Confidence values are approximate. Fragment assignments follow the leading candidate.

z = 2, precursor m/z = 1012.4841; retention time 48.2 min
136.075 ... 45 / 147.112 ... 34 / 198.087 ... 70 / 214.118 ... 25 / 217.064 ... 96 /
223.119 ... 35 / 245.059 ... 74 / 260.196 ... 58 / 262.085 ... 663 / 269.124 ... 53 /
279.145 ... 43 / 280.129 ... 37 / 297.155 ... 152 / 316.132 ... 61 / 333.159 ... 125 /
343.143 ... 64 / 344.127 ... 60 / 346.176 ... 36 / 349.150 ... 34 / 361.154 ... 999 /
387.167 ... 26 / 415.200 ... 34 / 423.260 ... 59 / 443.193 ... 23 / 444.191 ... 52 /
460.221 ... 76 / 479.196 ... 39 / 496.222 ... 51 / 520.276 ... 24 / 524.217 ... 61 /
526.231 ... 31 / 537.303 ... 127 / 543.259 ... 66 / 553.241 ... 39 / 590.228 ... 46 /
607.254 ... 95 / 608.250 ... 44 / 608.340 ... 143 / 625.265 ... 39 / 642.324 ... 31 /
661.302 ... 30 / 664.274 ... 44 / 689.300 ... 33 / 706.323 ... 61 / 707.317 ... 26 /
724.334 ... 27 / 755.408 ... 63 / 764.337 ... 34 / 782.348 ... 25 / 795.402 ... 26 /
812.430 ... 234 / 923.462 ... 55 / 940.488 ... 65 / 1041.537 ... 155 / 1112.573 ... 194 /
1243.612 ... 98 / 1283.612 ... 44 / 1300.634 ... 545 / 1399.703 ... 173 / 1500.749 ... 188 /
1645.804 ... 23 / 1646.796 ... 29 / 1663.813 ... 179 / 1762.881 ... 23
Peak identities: immonium Y (136.075), y1 (147.112), b2-CH4SO (198.087), int(NV) (214.118), b2-NH3 (245.059), y2 (260.196), b2 (262.085), b3-CH4SO (297.155), a3 (333.159), b3-H2O (343.143), b3-NH3 (344.127), int(ANY) (349.150), b3 (361.154), y3 (423.260), b4-CH4SO (460.221), a4 (496.222), y4-NH3 (520.276), b4 (524.217), y4 (537.303), b5-H2O (607.254), y5 (608.340), b5 (625.265), b6-H2O (706.323), b6 (724.334), y6 (755.408), y7-NH3 (795.402), y7 (812.430), y8-NH3 (923.462), y8 (940.488), y9 (1041.537), y10 (1112.573), y11 (1243.612), y12-NH3 (1283.612), y12 (1300.634), y13 (1399.703), y14 (1500.749), y15-H2O (1645.804), y15-NH3 (1646.796), y15 (1663.813), y16 (1762.881)
Best candidate: M[+15.9949]NVYTVGMATQGFANYLK
Est. probability: 0.99
Not ruled out: n/a
PTMs: oxidation on M1
Mass error: -0.3 ppm
Intensity explained: 84%
Bonds covered: 16 of 17
Observed mass: 2022.954 Da
Order not fixed by the main ion series: M1-N2

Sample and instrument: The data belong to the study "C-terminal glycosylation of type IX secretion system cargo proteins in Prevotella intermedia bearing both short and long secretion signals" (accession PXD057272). Species of origin: Prevotella intermedia ATCC 25611 = DSM 20706. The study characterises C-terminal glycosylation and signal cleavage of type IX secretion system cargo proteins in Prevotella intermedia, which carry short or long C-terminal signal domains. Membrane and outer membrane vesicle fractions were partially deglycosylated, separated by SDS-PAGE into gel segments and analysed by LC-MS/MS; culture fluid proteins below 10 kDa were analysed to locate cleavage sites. Recorded for this sample: strain: ATCC 25611; medium: brain-heart infusion and tryptic soy broth with hemin, vitamin K and cysteine; time: 24 h growth. Proteolytic enzyme: trypsin. Acquired on Orbitrap Fusion Lumos with HCD.